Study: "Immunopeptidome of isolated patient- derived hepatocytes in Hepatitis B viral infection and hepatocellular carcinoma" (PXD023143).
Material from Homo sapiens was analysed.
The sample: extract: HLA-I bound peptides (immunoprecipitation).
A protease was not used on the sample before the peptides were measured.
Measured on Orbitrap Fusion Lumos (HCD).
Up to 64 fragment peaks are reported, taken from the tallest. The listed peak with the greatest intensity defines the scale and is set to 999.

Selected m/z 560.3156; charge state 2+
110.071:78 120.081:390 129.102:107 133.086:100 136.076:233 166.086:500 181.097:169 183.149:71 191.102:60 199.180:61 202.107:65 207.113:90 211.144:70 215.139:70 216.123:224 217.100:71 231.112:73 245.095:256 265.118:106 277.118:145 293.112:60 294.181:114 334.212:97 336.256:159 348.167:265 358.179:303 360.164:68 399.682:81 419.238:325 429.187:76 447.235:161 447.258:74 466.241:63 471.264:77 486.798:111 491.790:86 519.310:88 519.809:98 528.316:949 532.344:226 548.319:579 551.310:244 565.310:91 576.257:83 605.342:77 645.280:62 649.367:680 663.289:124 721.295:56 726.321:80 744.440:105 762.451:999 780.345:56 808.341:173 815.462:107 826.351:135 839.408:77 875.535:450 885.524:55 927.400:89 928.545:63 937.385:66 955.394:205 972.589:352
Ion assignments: {"y4+": 548.319, "y5+": 649.367, "y6+": 762.451, "y7+": 875.535, "y8+": 972.589, "y8++": 486.798, "b2+": 245.095, "b3+": 358.179, "b4+": 471.264, "y6-H2O+": 744.440, "b2-CH4SO+": 181.097, "b3-CH4SO+": 294.181, "a2+": 217.100, "p-CH4SO++": 528.316, "p-H2O++": 551.310, "Y immonium": 136.076}
Sequence: M(+15.99)PLLTPRYI (99%)
Mods: oxidation on M1
Precursor error: +0.8 ppm
Cleavages seen: 5 of 8
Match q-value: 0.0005
Source protein: Kelch-like protein 12 (KLHL12, Q53G59)
Observed mass: 1118.617 Da